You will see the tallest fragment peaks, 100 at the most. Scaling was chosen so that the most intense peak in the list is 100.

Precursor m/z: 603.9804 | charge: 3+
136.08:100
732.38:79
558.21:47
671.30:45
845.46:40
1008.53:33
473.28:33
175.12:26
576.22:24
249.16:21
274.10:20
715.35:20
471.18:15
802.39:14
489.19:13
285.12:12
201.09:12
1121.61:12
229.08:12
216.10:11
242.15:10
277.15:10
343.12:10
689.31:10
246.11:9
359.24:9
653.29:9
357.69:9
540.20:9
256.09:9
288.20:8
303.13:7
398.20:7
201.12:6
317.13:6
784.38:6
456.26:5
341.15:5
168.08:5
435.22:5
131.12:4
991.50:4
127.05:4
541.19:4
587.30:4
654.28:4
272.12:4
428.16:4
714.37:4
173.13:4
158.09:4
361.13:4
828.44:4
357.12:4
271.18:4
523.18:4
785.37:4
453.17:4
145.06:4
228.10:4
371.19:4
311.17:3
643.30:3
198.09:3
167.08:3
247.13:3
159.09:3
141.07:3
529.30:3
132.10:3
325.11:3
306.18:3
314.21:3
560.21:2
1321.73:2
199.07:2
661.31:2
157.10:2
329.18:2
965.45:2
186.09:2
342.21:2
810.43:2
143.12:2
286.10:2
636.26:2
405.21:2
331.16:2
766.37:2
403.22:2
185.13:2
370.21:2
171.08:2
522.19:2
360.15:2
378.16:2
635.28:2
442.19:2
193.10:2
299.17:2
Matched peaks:
- 136.08: imm. Y
- 732.38: y6+
- 558.21: b5-H2O+
- 671.30: b6-H2O+
- 845.46: y7+
- 1008.53: y8+
- 473.28: y4+
- 175.12: y1+
- 576.22: b5+
- 249.16: int LY-CO
- 274.10: b2+
- 715.35: y6-NH3+
- 471.18: b4-H2O+
- 802.39: b7+
- 489.19: b4+
- 285.12: int SQS-H2O
- 1121.61: y9+
- 216.10: int SQ
- 242.15: int LQ
- 277.15: int LY
- 343.12: b3-H2O+
- 689.31: b6+
- 246.11: a2+
- 359.24: y3+
- 256.09: b2-H2O+
- 288.20: y2+
- 303.13: int SQS
- 201.12: int SI
- 317.13: int MNA
- 784.38: b7-H2O+
- 456.26: y4-NH3+
- 991.50: y8-NH3+
- 587.30: y5-NH3+
- 173.13: int SI-CO
- 158.09: y1-NH3+
- 361.13: b3+
- 828.44: y7-NH3+
- 271.18: y2-NH3+
- 145.06: a1+
- 311.17: int QSI-H2O
- 198.09: int SQ-H2O
- 314.21: int SIL
- 1321.73: y11+
- 661.31: a6+
- 329.18: int QSI
- 965.45: b8+
- 186.09: int NA
- 342.21: y3-NH3+
- 810.43: y14-H2O++
- 405.21: int YLQ
- 185.13: int AL
- 299.17: int NAL
Shortlist: {"[Carbamidomethyl]-DTSQSILYLQMNALR": 0.70, "something unlisted": 0.30}
Precursor neutral mass: 1808.919 Da

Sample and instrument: The proteins had been digested by trypsin. Instrument used: Q Exactive. Fragmentation used: HCD.